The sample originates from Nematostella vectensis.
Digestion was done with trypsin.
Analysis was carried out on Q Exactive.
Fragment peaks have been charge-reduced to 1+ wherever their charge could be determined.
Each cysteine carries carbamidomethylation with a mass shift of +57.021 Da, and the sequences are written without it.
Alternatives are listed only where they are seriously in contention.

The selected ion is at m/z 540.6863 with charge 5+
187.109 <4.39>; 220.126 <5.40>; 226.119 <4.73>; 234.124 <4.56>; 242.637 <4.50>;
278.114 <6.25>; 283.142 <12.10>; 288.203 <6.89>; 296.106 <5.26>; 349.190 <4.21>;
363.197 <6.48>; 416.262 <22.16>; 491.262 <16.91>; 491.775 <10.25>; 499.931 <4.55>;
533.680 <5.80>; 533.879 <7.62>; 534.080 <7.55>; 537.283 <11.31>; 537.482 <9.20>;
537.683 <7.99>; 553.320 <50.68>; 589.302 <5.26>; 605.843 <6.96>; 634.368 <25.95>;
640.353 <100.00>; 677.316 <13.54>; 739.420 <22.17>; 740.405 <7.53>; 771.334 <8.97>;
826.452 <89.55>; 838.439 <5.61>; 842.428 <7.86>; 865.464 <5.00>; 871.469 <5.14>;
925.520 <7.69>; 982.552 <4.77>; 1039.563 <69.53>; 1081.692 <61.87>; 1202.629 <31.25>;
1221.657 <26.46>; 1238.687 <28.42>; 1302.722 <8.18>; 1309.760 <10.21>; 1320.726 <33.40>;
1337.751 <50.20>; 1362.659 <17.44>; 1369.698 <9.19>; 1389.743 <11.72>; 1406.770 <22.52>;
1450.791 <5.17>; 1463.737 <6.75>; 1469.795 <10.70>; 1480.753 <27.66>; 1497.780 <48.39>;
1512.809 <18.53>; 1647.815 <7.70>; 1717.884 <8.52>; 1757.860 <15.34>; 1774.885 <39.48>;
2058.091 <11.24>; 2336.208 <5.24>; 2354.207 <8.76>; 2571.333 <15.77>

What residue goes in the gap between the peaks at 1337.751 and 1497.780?
The step is 160.029; cysteine (C) with carbamidomethylation has residue mass 160.031 and matches it.

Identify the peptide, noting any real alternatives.
KFAHGTMLRPVVCYGGVSVSHQLR - firm, 99%

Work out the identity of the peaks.
  187.109 int(VS)
  234.124 b4-NH3++
  242.637 b4++
  278.114 int(YGG)
  288.203 y2
  416.262 y3
  491.775 y9++
  499.931 b13+++
  537.283 precursor-NH3^5
  537.482 precursor-NH3^5 isotope
  537.683 precursor-NH3^5 2nd isotope
  553.320 y4
  640.353 y5
  739.420 y6
  826.452 y7
  842.428 b23+++
  925.520 y8
  982.552 y9
  1039.563 y10
  1202.629 y11
  1221.657 b11-NH3
  1238.687 b11
  1309.760 a12
  1320.726 b12-NH3
  1337.751 b12
  1362.659 y12
  1469.795 a13
  1480.753 b13-NH3
  1497.780 b13
  1757.860 b16-NH3
  1774.885 b16
  2058.091 y18

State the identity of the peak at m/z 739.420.
That's y6 at m/z 739.420, in other words the last 6 residues (VSHQLR), charge 1+.

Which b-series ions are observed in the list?
b4, b11, b12, b13, b16 and b23.

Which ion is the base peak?
The ion observed at m/z 640.353 is y5. It represents the last 5 residues (SHQLR), charge 1+.